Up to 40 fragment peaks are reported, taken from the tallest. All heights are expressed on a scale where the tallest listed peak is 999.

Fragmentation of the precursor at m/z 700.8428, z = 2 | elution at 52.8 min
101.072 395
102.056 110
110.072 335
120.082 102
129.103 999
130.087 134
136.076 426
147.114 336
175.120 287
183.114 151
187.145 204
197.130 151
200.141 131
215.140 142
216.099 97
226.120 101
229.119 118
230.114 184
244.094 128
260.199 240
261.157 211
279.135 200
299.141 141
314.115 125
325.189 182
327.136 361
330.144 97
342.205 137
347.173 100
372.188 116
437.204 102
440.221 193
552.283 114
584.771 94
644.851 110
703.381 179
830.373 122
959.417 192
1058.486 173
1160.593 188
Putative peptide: LTQVEDYYQNK (99%)
Modified residues: none
Molecular formula: C62H93N15O22
Precursor error: +6.5 ppm
Share of listed intensity explained: 52%
Bond coverage: 7 of 10
Protein match: Lon protease homolog 2, peroxisomal (CAALFM_C305360CA, Q59YV0)
Position in protein: 1210-1220
Organism: Candida albicans
Precursor neutral mass: 1399.671 Da
Stretches of unproven order: L1-T2, D6-Y7, Y8-Q9
Peaks accounted for: 101.072 -> immonium Q; 102.056 -> immonium E; 129.103 -> y1-H2O+; 130.087 -> y1-NH3+; 136.076 -> immonium Y; 147.114 -> y1+; 187.145 -> a2+; 197.130 -> b2-H2O+; 215.140 -> b2+; 261.157 -> y2+; 325.189 -> b3-H2O+; 372.188 -> y3-NH3+; 552.283 -> y4+; 584.771 -> y9-H2O++; 830.373 -> y6+; 959.417 -> y7+; 1058.486 -> y8+

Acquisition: Sampled organism(s): Candida albicans. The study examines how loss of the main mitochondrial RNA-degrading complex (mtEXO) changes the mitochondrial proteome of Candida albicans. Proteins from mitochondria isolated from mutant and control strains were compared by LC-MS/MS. Conditions of this sample: material: isolated mitochondria; extract: FASP trypsin digest. Protease for the digest: trypsin. Acquired on LTQ Orbitrap Elite with HCD.